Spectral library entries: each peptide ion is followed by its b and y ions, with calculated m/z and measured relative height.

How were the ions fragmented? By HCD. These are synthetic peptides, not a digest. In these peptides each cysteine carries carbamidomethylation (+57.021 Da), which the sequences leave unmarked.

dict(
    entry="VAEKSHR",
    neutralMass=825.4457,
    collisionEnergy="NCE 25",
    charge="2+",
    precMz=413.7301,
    mz=[171.113, 175.119, 258.145, 264.156, 300.155, 312.178, 328.677, 364.196, 399.210, 428.250, 515.282, 527.305, 652.341, 656.347, 727.385],
    i=[310, 270, 30, 50, 90, 50, 440, 999, 410, 40, 30, 280, 100, 430, 120],
    label=["b(2)", "y(1)", "b(5)^2+", "y(4)^2+", "b(3)", "y(2)", "y(5)^2+", "y(6)^2+", "y(3)", "b(4)", "b(5)", "y(4)", "b(6)", "y(5)", "y(6)"]
)

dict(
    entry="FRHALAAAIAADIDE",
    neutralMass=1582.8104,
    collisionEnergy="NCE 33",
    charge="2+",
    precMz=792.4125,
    mz=[148.060, 263.087, 304.177, 376.171, 384.219, 419.738, 441.236, 476.280, 491.198, 511.798, 547.317, 604.830, 625.357, 633.273, 661.372, 696.394, 718.878, 767.431, 838.468, 951.552, 1022.589, 1093.626, 1208.653, 1321.738],
    i=[100, 310, 40, 50, 400, 999, 20, 450, 20, 350, 110, 280, 100, 10, 20, 130, 20, 180, 579, 290, 180, 80, 470, 30],
    label=["y(1)", "y(2)", "b(2)", "y(3)", "b(7)^2+", "b(8)^2+", "b(3)", "b(9)^2+", "y(4)", "b(10)^2+", "b(11)^2+", "b(12)^2+", "b(5)", "y(6)", "b(13)^2+", "b(6)", "y(14)^2+", "b(7)", "b(8)", "b(9)", "b(10)", "b(11)", "b(12)", "b(13)"]
)

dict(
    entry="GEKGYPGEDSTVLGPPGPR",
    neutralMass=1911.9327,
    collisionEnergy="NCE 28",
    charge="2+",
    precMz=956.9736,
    mz=[175.119, 315.166, 372.188, 523.299, 535.251, 580.320, 632.304, 689.852, 693.404, 771.383, 792.473, 799.894, 863.942, 928.463, 933.395, 980.552, 1095.579, 1220.543, 1281.643, 1333.627, 1378.696, 1541.759, 1598.781],
    i=[10, 20, 70, 40, 330, 90, 20, 70, 60, 50, 10, 10, 200, 20, 20, 80, 60, 20, 70, 30, 999, 40, 140],
    label=["y(1)", "b(3)", "b(4)", "y(5)", "b(5)", "y(6)", "b(6)", "y(14)^2+", "y(7)", "y(15)^2+", "y(8)", "y(16)^2+", "y(17)^2+", "y(18)^2+", "b(9)", "y(10)", "y(11)", "b(12)", "y(13)", "b(13)", "y(14)", "y(15)", "y(16)"]
)